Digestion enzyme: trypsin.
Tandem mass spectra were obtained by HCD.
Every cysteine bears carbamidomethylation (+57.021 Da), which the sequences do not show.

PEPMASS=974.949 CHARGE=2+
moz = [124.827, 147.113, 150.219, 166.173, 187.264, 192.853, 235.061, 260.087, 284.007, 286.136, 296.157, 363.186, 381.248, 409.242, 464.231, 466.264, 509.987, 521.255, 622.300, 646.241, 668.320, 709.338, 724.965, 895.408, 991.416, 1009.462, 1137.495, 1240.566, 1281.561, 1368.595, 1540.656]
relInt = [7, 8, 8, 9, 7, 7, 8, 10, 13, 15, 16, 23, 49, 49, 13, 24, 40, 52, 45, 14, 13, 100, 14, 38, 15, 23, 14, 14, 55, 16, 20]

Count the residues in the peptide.
It contains 19 residues.

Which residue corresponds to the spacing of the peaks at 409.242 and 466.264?
Gap: 57.022 | Match: glycine (G) | Residue mass: 57.021

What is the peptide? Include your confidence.
(pyro)-QALLGDSGSQNWSTGTTDK
P(correct): 99%

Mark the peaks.
y1	147.113
y3	363.186
y4	464.231
y5	521.255
y6	622.300
y7	709.338
y8	895.408
y9	1009.462
y10	1137.495
y12	1281.561
y13	1368.595
y15	1540.656
b3	296.157
b4	409.242
b5	466.264
b7	668.320
b12	1240.566
a4	381.248
internal GDS	260.087
internal LGD	286.136

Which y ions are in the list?
y1, y3, y4, y5, y6, y7, y8, y9, y10, y12, y13 and y15.